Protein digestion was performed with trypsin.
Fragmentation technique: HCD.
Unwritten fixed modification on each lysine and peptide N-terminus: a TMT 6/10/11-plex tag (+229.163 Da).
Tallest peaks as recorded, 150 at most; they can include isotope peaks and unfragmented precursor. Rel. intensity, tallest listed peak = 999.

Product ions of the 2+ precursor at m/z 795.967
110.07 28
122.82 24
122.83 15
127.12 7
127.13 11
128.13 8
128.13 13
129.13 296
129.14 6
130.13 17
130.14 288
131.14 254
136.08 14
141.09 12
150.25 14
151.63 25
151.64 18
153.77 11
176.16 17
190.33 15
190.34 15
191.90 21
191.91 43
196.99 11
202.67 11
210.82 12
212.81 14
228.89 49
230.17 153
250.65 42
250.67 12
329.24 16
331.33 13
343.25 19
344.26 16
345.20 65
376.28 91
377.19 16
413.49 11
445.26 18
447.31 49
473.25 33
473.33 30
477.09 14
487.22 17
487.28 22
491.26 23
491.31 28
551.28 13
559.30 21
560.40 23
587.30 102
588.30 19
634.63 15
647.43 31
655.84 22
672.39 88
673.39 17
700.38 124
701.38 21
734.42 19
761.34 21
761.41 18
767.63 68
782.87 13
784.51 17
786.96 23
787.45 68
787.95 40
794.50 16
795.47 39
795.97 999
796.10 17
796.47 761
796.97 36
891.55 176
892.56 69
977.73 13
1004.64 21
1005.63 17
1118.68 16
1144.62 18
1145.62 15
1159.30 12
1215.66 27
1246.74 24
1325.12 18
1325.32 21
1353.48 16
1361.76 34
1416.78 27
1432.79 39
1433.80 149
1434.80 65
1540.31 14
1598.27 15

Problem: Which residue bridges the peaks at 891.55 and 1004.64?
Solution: The residue mass of leucine or isoleucine (L/I) is 113.08, which matches the gap of 113.09.

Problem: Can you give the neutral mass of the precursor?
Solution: Result 1589.919 Da; calc: (m/z − 1.00728) × 2.

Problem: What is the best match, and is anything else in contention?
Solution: DQNLPFSLAK
Conf.: very high

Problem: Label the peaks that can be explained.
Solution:
mz,ion
376.28,y(1)+
447.31,y(2)+
560.40,y(3)+
647.43,y(4)+
891.55,y(6)+
1004.64,y(7)+
1118.68,y(8)+
1246.74,y(9)+
345.20,b(1)+
473.25,b(2)+
587.30,b(3)+
700.38,b(4)+
1144.62,b(8)+
1215.66,b(9)+
445.26,a(2)+
559.30,a(3)+
672.39,a(4)+
786.96,precursor-H2O++
787.45,precursor-NH3++
795.97,precursor++
230.17,whole tag
127.12,tag reporter
127.13,tag reporter
128.13,tag reporter
128.13,tag reporter
129.13,tag reporter
129.14,tag reporter
130.13,tag reporter
130.14,tag reporter
131.14,tag reporter
588.30,b(3)+ M+1
673.39,a(4)+ M+1
701.38,b(4)+ M+1
787.95,precursor-NH3++ M+1
796.47,precursor++ M+1
796.97,precursor++ M+2
892.56,y(6)+ M+1

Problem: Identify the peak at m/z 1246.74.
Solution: The signal at m/z 1246.74 corresponds to y(9)+, namely the last 9 residues (QNLPFSLAK), charge 1+.